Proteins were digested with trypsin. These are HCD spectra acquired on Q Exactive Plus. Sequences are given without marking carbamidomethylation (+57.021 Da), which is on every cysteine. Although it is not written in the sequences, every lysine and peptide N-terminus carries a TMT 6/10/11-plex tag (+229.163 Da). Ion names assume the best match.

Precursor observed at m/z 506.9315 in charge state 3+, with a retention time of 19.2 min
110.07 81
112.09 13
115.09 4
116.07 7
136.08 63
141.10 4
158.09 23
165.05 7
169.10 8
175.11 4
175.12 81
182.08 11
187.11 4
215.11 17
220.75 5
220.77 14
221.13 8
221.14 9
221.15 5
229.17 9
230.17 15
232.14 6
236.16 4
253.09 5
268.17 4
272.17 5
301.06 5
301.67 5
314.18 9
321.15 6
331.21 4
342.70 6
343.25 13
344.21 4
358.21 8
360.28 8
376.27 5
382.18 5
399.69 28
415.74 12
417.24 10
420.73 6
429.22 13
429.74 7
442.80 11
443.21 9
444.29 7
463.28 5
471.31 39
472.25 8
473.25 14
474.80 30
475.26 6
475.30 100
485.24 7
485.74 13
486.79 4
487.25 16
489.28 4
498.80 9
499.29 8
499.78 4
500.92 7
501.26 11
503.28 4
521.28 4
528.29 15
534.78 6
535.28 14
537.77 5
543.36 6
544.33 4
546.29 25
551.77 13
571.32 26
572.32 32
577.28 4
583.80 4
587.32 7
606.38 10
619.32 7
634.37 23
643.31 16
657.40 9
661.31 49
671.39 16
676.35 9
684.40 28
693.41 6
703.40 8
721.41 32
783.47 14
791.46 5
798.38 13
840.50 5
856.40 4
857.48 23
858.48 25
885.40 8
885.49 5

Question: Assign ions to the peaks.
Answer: 110.07 is H immonium, 112.09 is R-NH3 immonium, 136.08 is Y immonium, 158.09 is y1-NH3, 175.12 is y1, 230.17 is tag ion, 253.09 is HD internal, 343.25 is b1, 399.69 is y6^2, 417.24 is y3, 420.73 is b5-H2O^2, 429.74 is b5^2, 443.21 is y7^2, 471.31 is b2, 487.25 is b6^2, 500.92 is precursor-H2O^3, 501.26 is precursor-H2O^3 iso1, 546.29 is y4, 551.77 is b7^2, 606.38 is a3, 634.37 is b3, 661.31 is y5, 693.41 is a4, 703.40 is b4-H2O, 721.41 is b4, 798.38 is y6, 885.40 is y7

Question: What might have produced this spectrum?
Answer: LQYSHDELER
Reliability: 99%

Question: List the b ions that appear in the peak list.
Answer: b1, b2, b3, b4, b5, b6 and b7.

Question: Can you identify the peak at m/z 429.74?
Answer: You are looking at b5^2 at m/z 429.74, which corresponds to the first 5 residues (LQYSH), charge 2+.

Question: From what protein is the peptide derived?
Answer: histidine kinase (E8L03_18350, A0ABX6NJB0), residues 403 to 412; it is shared, with other genes numbering 1.